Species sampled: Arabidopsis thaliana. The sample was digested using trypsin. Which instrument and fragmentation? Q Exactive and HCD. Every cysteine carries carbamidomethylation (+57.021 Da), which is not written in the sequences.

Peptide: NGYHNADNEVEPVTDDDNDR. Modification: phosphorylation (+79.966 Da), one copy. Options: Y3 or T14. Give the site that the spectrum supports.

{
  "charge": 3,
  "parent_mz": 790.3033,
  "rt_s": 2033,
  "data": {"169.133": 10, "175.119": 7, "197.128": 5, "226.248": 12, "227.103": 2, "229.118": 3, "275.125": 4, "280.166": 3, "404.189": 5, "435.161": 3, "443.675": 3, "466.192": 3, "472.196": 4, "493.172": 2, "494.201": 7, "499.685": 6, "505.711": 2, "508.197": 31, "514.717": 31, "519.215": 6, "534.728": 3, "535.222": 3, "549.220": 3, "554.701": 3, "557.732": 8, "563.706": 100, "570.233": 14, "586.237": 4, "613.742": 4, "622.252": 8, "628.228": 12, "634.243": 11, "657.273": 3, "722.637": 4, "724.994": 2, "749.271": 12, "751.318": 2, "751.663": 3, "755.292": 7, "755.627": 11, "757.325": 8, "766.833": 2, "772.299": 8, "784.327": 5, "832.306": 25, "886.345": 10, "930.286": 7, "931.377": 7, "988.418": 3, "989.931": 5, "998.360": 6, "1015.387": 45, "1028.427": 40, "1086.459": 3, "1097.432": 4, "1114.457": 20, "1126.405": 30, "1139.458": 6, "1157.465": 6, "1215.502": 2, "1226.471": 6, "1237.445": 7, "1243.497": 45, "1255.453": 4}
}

Result: site T14, NGYHNADNEVEPVT(ph)DDDNDR. Checked against y9++ at 563.706, b9+ at 1015.387 and b11+ at 1243.497: T14 fits, no fit for Y3.

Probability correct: 0.99
Annotation: 169.133 -> PV-CO internal, 175.119 -> y1+, 197.128 -> PV internal, 227.103 -> EP internal, 229.118 -> EV internal, 404.189 -> y3+, 435.161 -> b8-NH3++, 443.675 -> b8++, 466.192 -> y8-H3PO4++, 472.196 -> b4+, 493.172 -> PVT(ph)D internal, 499.685 -> b9-NH3++, 508.197 -> b9++, 514.717 -> y9-H3PO4++, 519.215 -> y4+, 549.220 -> b10-NH3++, 554.701 -> y9-H2O++, 557.732 -> b10++, 563.706 -> y9++, 586.237 -> b5+, 613.742 -> b11-NH3++, 622.252 -> b11++, 628.228 -> y10++, 634.243 -> y5+, 657.273 -> b6+, 749.271 -> y6+, 772.299 -> b7+, 832.306 -> y7-H3PO4+, 886.345 -> b8+, 930.286 -> y7+, 931.377 -> y8-H3PO4+, 998.360 -> b9-NH3+, 1015.387 -> b9+, 1028.427 -> y9-H3PO4+, 1086.459 -> a10+, 1097.432 -> b10-NH3+, 1114.457 -> b10+, 1126.405 -> y9+, 1157.465 -> y10-H3PO4+, 1215.502 -> a11+, 1226.471 -> b11-NH3+, 1237.445 -> y10-H2O+, 1243.497 -> b11+, 1255.453 -> y10+